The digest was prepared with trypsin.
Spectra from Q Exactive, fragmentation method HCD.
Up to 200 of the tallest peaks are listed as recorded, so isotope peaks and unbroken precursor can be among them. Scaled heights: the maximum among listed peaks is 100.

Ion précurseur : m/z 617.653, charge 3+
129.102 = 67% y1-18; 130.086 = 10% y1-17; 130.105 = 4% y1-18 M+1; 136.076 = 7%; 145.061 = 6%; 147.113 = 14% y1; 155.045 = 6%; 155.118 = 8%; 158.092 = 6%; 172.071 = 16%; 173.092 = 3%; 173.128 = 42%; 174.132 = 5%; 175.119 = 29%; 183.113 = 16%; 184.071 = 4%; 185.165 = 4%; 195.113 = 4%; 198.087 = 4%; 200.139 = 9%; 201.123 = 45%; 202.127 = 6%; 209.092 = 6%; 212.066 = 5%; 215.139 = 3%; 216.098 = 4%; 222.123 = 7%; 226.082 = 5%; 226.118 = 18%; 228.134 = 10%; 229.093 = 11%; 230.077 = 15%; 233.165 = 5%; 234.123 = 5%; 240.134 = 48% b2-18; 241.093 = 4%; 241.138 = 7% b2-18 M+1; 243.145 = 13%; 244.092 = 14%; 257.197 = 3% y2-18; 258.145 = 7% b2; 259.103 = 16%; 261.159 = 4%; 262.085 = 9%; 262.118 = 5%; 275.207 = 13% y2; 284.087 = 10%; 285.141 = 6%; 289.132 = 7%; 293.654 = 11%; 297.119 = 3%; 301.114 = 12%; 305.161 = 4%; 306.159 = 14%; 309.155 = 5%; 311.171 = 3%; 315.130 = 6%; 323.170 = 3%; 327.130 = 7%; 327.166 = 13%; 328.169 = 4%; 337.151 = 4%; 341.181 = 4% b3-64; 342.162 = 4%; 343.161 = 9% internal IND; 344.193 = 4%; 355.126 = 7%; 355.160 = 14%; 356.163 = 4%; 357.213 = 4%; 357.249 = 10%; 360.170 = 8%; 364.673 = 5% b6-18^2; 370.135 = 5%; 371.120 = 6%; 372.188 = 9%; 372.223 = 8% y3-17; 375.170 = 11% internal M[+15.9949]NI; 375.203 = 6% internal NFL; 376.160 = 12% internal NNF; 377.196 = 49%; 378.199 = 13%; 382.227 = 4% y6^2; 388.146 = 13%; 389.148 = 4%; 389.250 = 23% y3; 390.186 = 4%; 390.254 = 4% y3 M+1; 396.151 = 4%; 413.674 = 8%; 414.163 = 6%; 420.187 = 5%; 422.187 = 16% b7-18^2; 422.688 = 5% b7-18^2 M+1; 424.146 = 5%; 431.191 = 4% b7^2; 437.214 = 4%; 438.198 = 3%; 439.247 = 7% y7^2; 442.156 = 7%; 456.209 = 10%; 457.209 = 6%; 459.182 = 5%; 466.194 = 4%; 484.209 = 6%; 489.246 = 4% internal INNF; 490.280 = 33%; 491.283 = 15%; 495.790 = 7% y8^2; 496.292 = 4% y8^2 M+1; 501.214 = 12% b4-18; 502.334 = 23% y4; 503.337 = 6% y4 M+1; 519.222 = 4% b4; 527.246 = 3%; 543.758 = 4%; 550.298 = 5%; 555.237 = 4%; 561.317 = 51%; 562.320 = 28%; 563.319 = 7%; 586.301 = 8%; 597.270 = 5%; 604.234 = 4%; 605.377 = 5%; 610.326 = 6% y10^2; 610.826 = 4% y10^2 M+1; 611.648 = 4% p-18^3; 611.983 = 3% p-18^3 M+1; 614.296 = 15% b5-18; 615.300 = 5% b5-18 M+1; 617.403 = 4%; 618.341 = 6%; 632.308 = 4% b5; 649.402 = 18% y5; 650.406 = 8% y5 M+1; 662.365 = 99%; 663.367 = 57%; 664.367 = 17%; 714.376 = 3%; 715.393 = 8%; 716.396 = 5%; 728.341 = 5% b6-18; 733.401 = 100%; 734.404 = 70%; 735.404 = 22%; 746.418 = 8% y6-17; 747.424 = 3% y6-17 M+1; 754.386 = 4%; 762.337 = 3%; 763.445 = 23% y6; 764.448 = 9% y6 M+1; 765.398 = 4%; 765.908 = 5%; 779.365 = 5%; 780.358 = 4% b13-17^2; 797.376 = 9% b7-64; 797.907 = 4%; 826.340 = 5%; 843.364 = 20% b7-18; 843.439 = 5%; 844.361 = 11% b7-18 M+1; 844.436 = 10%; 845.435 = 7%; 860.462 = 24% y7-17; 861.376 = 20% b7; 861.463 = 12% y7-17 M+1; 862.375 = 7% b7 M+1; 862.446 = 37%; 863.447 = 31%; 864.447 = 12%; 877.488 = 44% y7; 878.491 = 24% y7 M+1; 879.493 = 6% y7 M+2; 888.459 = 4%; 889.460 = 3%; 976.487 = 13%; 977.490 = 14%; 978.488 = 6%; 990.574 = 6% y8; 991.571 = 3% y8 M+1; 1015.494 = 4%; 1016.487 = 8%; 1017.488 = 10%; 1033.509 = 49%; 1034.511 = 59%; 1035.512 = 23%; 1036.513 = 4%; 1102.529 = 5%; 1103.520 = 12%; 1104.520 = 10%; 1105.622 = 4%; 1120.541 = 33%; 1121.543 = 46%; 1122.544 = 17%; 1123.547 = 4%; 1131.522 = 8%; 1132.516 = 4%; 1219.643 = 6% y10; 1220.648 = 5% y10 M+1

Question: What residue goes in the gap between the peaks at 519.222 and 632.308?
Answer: It works out to 113.086, which fits leucine or isoleucine (L/I) (residue mass 113.084).

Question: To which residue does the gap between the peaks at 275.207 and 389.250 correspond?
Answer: The residue matching the gap of 114.043 is asparagine (N), residue mass 114.043.

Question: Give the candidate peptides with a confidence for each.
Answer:
1) EKM[+15.9949]NINDINNFLNKK: 98%

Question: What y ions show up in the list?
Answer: y1, y2, y3, y4, y5, y6, y7, y8 and y10.

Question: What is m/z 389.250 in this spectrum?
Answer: Ion y3 is the peak at m/z 389.250: the last 3 residues (NKK), charge 1+.

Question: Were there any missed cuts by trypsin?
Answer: Yes; the enzyme missed 2, after K2 and K14.

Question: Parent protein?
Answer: Acetate kinase (ackA, O52594, Acetivibrio thermocellus), residues 257 to 271.